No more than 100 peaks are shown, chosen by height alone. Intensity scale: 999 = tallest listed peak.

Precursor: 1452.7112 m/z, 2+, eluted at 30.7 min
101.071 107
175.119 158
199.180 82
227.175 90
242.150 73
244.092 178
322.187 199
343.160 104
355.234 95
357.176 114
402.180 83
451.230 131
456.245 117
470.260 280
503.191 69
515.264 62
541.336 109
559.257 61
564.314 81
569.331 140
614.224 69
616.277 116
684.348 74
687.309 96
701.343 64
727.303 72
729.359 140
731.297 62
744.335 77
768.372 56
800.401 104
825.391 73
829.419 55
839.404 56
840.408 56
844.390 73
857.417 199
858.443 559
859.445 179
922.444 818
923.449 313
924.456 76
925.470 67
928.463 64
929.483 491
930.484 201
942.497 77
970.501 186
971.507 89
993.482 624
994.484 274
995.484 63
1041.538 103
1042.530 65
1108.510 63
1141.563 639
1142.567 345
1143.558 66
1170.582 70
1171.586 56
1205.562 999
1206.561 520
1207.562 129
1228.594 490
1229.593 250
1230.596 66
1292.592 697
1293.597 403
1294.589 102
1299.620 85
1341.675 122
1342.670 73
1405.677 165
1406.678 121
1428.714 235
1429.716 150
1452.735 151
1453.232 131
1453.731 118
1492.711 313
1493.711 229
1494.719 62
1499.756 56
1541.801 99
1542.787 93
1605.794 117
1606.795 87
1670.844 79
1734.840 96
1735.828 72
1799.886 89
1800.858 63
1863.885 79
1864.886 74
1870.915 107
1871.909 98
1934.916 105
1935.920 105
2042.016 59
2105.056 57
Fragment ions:
1205.562,y11
922.444,y8
1292.592,y12
1141.563,y11-CH4SO
993.482,y9
858.443,y8-CH4SO
1206.561,y11 isotope
929.483,y9-CH4SO
1228.594,y12-CH4SO
1293.597,y12 isotope
1142.567,y11-CH4SO isotope
1492.711,y14
923.449,y8 isotope
470.260,b4
994.484,y9 isotope
1229.593,y12-CH4SO isotope
1428.714,y14-CH4SO
1493.711,y14 isotope
930.484,y9-CH4SO isotope
857.417,b8
322.187,y2
970.501,b9
859.445,y8-CH4SO isotope
244.092,int(QD)
1405.677,y13
175.119,y1
1429.716,y14-CH4SO isotope
569.331,b5
729.359,b6
451.230,y3
1207.562,y11 2nd isotope
1341.675,y13-CH4SO
1406.678,y13 isotope
456.245,int(LQDV)
1605.794,y15
357.176,int(LQD)
541.336,a5
101.071,immonium Q
1870.915,y18-CH4SO
1934.916,y18
1935.920,y18 isotope
800.401,b7
343.160,int(QDV)
1041.538,b10
1541.801,y15-CH4SO
1871.909,y18-CH4SO isotope
1734.840,y16
355.234,b3
227.175,b2
1799.886,y17-CH4SO
971.507,b9 isotope
1606.795,y15 isotope
1299.620,b12
402.180,int(C[Carbamidomethyl]AGL)
199.180,a2
564.314,y4
1670.844,y16-CH4SO
1863.885,y17
924.456,y8 2nd isotope
1864.886,y17 isotope
825.391,y7
242.150,int(LQ)
1342.670,y13-CH4SO isotope
1170.582,b11
503.191,int(QDVC[Carbamidomethyl])
1230.596,y12-CH4SO 2nd isotope
995.484,y9 2nd isotope
1108.510,y10
1494.719,y14 2nd isotope
1171.586,b11 isotope
839.404,b8-H2O
768.372,y6
840.408,b8-H2O isotope
829.419,a8
Best match: LLQDVC[Carbamidomethyl]AGLAEELSLSPDAPGGM[Oxidation]IEFR, 0.99
Molecular formula: C125H202N32O43S2; Precursor error: +1.2 ppm; Share of listed intensity explained: 87%; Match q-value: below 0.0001; Observed mass: 2903.408 Da; Stretches of unproven order: G22-M23

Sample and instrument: The protease here was trypsin. The peptides were measured on Orbitrap Exploris 480.